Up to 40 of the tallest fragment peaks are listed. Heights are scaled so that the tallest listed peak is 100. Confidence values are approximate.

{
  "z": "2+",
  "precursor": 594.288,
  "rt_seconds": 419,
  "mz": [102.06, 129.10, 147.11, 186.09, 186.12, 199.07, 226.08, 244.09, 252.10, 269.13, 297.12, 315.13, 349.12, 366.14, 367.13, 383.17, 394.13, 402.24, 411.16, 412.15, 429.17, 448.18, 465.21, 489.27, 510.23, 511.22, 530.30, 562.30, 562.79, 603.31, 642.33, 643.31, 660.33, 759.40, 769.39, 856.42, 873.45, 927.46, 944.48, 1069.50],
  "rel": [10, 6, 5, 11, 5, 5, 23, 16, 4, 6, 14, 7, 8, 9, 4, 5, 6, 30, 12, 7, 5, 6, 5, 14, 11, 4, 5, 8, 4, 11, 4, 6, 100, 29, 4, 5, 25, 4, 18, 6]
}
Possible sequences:
1. ENANVGNSPSAK (prob. 99%)
Mods: none | Intensity explained: 80% | Bonds covered: 8 of 11 | Measured neutral mass: 1186.561 Da | Order not shown by the fragments: E1-N2, P9-A11
Annotated peaks:
y1: 147.11
y4: 402.24
y5: 489.27
y6: 603.31
y7: 660.33
y8: 759.40
y9: 873.45
y10: 944.48
b2: 244.09
b3: 315.13
b4: 429.17
y1-H2O: 129.10
y7-H2O: 642.33
y7-NH3: 643.31
y9-NH3: 856.42
y10-NH3: 927.46
b2-H2O: 226.08
b3-H2O: 297.12
b4-H2O: 411.16
b4-NH3: 412.15
b5-H2O: 510.23
a1: 102.06
internal-NA: 186.09

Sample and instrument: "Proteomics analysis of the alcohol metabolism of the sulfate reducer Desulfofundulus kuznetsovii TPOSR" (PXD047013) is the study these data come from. Material from Desulfofundulus sp. TPOSR was analysed. Experimental condition: strain: TPOSR (DSM 110707); genome: GCF_011393055.1; material: cells; treatment: lactate (20 mM) as electron donor; time: mid-exponential phase. For digestion, trypsin was used. Tandem mass spectra were obtained on Orbitrap Exploris 480 by means of HCD fragmentation.